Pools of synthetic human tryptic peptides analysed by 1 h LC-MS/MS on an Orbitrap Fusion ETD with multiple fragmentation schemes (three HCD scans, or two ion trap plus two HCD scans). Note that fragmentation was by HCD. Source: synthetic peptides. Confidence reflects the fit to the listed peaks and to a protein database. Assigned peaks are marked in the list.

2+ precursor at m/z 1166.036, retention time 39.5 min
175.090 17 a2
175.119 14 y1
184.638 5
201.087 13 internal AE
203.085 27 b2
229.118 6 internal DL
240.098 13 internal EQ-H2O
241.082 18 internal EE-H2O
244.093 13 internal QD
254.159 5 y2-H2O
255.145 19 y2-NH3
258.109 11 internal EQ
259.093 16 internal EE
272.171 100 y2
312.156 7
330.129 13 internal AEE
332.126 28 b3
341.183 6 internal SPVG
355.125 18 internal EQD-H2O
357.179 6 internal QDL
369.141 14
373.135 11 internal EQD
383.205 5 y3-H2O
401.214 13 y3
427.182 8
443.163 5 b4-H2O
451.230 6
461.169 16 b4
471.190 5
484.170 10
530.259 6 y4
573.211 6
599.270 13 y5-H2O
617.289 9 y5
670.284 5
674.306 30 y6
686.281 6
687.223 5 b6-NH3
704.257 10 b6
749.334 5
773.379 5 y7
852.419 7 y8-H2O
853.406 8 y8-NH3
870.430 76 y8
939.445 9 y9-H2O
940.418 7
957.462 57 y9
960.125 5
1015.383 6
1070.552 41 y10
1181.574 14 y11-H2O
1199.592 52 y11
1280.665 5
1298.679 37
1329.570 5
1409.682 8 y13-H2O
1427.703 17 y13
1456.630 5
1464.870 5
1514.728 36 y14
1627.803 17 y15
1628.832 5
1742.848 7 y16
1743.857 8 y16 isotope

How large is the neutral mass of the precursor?
Mass (neutral) 2330.057 Da, computed as (m/z − 1.00728) × 2.

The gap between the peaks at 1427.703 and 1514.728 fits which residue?
The distance between the peaks is 87.025, which fits the residue mass of serine (S), 87.032.

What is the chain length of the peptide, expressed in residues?
A total of 21 residues.

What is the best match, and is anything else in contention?
MAEEQDLSEVELSPVGSEEPR
Probability correct: 0.99